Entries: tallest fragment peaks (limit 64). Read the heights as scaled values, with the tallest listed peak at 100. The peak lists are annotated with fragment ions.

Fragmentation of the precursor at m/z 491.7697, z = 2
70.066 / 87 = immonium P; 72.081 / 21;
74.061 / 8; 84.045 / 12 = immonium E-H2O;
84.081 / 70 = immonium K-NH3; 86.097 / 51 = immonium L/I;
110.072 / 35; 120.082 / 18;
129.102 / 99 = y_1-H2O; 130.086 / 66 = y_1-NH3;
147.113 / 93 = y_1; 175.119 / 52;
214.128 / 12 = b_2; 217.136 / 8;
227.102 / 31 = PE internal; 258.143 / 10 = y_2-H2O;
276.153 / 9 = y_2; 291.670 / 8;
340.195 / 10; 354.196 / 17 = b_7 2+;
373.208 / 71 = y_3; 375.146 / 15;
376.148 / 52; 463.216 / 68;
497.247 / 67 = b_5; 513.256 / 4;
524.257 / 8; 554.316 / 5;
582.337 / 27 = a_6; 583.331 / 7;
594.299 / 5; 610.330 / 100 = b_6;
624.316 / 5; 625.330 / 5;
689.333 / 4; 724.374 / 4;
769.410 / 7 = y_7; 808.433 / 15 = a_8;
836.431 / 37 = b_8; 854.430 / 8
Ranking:
#1 GRGPELPEK 99%
Modifications: none
Elemental formula: C42H71N13O14
Error: +0.5 ppm
Share of listed intensity explained: 72%
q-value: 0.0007
From protein: Zinc finger CCCH domain-containing protein 13 (Zc3h13, E9Q784)
Residues: 626-634
Neutral mass: 981.525 Da
Residues whose order the peaks leave open: G1-R2, G3-E5

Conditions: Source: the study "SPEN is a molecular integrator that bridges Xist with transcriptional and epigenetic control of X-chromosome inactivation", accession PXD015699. Origin (species): Mus musculus. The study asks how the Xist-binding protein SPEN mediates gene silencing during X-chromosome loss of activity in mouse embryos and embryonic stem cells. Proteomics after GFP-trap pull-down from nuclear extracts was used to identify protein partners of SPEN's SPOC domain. Digest: trypsin. Instrument = Q Exactive HF-X; fragmentation = HCD.